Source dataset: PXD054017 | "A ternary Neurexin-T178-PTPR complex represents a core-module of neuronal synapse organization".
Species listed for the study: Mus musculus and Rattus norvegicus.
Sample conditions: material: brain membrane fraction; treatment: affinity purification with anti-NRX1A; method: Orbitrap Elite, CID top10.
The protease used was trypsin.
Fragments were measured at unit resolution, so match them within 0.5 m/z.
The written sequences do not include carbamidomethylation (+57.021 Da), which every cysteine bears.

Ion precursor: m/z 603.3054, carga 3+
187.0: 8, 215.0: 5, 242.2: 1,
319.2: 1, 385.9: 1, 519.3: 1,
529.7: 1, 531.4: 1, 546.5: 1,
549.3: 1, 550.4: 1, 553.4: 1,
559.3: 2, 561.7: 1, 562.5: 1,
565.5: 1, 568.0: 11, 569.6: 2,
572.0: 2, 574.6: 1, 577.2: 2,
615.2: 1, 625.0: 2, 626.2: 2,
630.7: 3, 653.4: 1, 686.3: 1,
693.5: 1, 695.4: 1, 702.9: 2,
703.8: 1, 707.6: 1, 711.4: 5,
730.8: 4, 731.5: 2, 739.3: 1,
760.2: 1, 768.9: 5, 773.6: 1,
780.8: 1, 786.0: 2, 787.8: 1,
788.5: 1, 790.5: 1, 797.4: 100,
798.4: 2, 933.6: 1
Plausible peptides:
- TIGDGNFAVVKECIER (prob. 90%)
Modifications: only the fixed ones; Calculated monoisotopic mass: 1806.8934 Da; Mass error: +0.5 ppm; Explained intensity: 64%; Observed mass: 1806.894 Da; Residues whose order the peaks leave open: T1-I2, G5-E12, C13-R16
Interpreted peaks:
187.0: 8 = a2, 215.0: 5 = b2, 242.2: 1 = ?,
319.2: 1 = ?, 385.9: 1 = ?, 519.3: 1 = ?,
529.7: 1 = ?, 531.4: 1 = ?, 546.5: 1 = ?,
549.3: 1 = ?, 550.4: 1 = ?, 553.4: 1 = ?,
559.3: 2 = ?, 561.7: 1 = ?, 562.5: 1 = ?,
565.5: 1 = ?, 568.0: 11 = ?, 569.6: 2 = ?,
572.0: 2 = ?, 574.6: 1 = ?, 577.2: 2 = y4,
615.2: 1 = ?, 625.0: 2 = ?, 626.2: 2 = ?,
630.7: 3 = ?, 653.4: 1 = ?, 686.3: 1 = ?,
693.5: 1 = ?, 695.4: 1 = ?, 702.9: 2 = ?,
703.8: 1 = ?, 707.6: 1 = ?, 711.4: 5 = y12^2,
730.8: 4 = ?, 731.5: 2 = ?, 739.3: 1 = ?,
760.2: 1 = ?, 768.9: 5 = y13^2, 773.6: 1 = ?,
780.8: 1 = ?, 786.0: 2 = ?, 787.8: 1 = ?,
788.5: 1 = ?, 790.5: 1 = ?, 797.4: 100 = y14^2,
798.4: 2 = ?, 933.6: 1 = ?